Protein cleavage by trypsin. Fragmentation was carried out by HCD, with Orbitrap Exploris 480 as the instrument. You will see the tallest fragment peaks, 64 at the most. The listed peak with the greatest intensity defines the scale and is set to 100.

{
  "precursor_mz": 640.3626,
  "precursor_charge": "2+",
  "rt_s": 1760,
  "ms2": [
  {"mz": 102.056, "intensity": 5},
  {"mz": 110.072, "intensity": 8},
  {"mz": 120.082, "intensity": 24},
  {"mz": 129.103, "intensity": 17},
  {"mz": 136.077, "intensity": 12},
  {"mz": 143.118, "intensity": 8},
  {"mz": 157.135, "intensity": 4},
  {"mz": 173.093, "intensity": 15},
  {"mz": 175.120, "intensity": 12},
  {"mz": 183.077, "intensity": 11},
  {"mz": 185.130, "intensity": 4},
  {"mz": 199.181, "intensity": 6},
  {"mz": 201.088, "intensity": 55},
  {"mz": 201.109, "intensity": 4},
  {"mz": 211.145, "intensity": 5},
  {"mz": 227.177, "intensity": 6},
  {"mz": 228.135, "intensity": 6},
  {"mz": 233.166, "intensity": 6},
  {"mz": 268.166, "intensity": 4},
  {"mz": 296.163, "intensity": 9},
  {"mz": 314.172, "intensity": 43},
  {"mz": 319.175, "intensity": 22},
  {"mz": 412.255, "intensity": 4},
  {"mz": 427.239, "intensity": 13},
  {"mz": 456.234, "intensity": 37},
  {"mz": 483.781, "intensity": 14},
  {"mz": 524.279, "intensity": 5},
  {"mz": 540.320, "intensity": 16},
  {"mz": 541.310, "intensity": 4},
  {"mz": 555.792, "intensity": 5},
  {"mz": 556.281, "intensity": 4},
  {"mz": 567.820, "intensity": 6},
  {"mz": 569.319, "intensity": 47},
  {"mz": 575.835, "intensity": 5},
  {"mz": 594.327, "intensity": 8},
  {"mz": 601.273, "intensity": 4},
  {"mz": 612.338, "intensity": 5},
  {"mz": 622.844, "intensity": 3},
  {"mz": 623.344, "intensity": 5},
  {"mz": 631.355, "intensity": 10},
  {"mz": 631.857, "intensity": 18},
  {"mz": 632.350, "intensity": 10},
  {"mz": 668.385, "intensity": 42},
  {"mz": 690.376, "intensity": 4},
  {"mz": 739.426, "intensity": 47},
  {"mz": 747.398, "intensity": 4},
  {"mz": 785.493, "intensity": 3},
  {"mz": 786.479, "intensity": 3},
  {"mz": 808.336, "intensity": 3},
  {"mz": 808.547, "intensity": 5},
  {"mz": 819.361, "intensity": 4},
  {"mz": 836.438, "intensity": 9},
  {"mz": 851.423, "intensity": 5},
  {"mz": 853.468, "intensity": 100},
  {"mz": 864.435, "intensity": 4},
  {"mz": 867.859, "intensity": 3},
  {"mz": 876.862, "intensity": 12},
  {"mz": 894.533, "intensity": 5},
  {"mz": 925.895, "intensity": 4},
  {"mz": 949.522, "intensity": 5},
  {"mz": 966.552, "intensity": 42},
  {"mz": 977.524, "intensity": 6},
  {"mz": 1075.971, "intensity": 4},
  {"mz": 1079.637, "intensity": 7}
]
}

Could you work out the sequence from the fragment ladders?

Neutral precursor mass: 1278.711 Da, from m/z 640.3626 at charge 2+.

For the y series, read from the C-terminus and start from water plus a proton (19.018):
y1 175.120: +156.102 = R
y3 319.175: +144.055 = a gap that could be G + S
y4 456.234: +137.059 = H
y5 569.319: +113.085 = L/I
y6 668.385: +99.066 = V
y7 739.426: +71.041 = A
y8 853.468: +114.042 = N
y9 966.552: +113.084 = L/I
y10 1079.637: +113.085 = L/I
Last y -> MH+ (whole peptide): 200.08 = a gap that could be A + E, or C + P

The b ions, taken from the N-terminus, build up from a proton (1.007):
b2 201.088: +200.081 = a gap that could be A + E, or C + P
b3 314.172: +113.084 = L/I
b? 612.338: +298.166 = a gap that this step does not resolve

Reading, N- to C-terminus: <gap 200.081>LLNAVLH<gap 144.055>R (unresolved stretches are given as masses). Any L could be I.

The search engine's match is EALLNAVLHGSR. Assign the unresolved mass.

EA accounts for the 200.081 gap (calc. 200.080).
GS accounts for the 144.055 gap (calc. 144.053).
The peptide's calculated mass is 1278.704 Da.

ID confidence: confident
Ion assignments: 102.056 (a1), 110.072 (H immonium), 157.135 (internal AL-28), 173.093 (a2), 175.120 (y1), 183.077 (b2-18), 185.130 (internal AL), 199.181 (internal LL-28), 201.088 (b2), 227.177 (internal LL), 228.135 (internal LN), 296.163 (b3-18), 314.172 (b3), 319.175 (y3), 412.255 (internal ALLN), 427.239 (y8(2+)), 456.234 (y4), 483.781 (y9(2+)), 524.279 (b5-17), 540.320 (y10(2+)), 569.319 (y5), 575.835 (y11(2+)), 594.327 (b6-18), 612.338 (b6), 631.355 (p-18(2+)), 668.385 (y6), 739.426 (y7), 836.438 (y8-17), 853.468 (y8), 949.522 (y9-17), 966.552 (y9), 1079.637 (y10)